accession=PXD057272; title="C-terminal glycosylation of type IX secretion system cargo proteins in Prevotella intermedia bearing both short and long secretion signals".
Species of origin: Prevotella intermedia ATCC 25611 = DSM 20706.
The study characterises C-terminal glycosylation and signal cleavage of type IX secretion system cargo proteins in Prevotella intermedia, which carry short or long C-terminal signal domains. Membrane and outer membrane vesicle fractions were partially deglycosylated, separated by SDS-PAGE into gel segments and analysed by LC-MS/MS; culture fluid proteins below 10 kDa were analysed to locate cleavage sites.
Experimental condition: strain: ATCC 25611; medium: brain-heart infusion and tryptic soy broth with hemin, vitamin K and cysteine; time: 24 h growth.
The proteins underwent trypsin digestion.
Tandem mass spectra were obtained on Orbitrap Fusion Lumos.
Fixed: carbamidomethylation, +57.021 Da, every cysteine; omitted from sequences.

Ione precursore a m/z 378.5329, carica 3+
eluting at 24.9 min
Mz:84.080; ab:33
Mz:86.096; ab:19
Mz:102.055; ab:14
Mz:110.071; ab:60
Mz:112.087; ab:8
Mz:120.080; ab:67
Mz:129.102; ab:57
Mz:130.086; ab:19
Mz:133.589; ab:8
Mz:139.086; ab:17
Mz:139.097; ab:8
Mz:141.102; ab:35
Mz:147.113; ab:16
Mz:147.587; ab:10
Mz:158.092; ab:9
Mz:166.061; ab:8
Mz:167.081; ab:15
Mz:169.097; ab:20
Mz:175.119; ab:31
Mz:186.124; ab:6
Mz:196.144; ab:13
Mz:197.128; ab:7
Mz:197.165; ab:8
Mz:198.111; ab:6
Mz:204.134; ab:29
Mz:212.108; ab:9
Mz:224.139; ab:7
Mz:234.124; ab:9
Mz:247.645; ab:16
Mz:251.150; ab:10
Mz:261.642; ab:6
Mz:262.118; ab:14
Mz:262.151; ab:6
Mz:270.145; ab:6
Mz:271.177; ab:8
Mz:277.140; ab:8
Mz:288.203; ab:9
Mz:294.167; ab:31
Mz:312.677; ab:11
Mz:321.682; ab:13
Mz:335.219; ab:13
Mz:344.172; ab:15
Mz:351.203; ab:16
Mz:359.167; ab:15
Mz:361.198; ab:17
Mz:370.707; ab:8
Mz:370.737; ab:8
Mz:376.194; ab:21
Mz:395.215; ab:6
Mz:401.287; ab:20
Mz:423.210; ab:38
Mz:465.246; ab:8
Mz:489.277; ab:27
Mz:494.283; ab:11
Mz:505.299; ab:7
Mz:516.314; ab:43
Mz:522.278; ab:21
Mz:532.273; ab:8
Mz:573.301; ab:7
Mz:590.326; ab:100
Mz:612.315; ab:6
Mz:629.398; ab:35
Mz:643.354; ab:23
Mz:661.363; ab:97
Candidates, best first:
* RHEVFNFGK | 99%
Monoisotopic mass: 1132.5778 Da; Precursor error: -0.8 ppm; Explained intensity: 38%; Cleavages seen: 7 of 8; Measured neutral mass: 1132.577 Da; Order taken from the database: R1-H2
Fragment annotation: 84.08 = K-NH3 immonium, 102.06 = E immonium, 110.07 = H immonium, 112.09 = R-NH3 immonium, 120.08 = F immonium, 129.10 = y1-H2O, 130.09 = y1-NH3, 147.11 = y1, 147.59 = b2++, 186.12 = y2-H2O, 204.13 = y2, 212.11 = b3++, 261.64 = b4++, 277.14 = b2-NH3, 294.17 = b2, 351.20 = y3, 395.22 = a3, 423.21 = b3, 465.25 = y4, 494.28 = a4, 522.28 = b4, 612.32 = y5